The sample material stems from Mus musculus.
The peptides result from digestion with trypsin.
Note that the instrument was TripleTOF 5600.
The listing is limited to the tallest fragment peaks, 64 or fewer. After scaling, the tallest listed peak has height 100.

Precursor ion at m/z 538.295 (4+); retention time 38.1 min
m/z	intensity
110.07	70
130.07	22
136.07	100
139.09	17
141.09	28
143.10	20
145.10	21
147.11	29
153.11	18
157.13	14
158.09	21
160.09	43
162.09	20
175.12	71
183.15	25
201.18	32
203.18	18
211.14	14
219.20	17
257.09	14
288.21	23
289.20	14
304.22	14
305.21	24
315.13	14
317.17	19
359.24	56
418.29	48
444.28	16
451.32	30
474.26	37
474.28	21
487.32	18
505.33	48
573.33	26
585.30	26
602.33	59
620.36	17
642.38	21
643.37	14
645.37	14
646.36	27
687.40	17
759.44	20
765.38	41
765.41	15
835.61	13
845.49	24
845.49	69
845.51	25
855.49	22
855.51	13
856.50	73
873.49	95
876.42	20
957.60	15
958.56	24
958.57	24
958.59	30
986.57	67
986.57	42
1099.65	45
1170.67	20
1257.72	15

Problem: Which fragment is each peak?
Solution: 136.07 = immonium Y; 158.09 = y_1-NH3; 175.12 = y_1; 288.21 = y_2; 305.21 = cleaved tag; 359.24 = y_3; 474.26 = y_4; 573.33 = b_2-NH3; 585.30 = y_5-NH3; 602.33 = y_5; 620.36 = b_8-H2O++; 687.40 = b_3; 765.38 = y_6; 845.49 = a_4; 855.49 = b_4-H2O; 873.49 = b_4; 876.42 = y_7-NH3; 958.57 = a_5; 986.57 = b_5; 1099.65 = b_6; 1170.67 = b_7; 1257.72 = b_8

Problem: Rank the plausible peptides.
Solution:
1) (itraq8)-REPWLLASQYQDAIR	0.99

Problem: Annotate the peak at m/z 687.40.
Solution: m/z 687.40 = b_3; the first 3 residues (REP), charge 1+.

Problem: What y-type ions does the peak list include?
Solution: y1, y2, y3, y4, y5 and y6.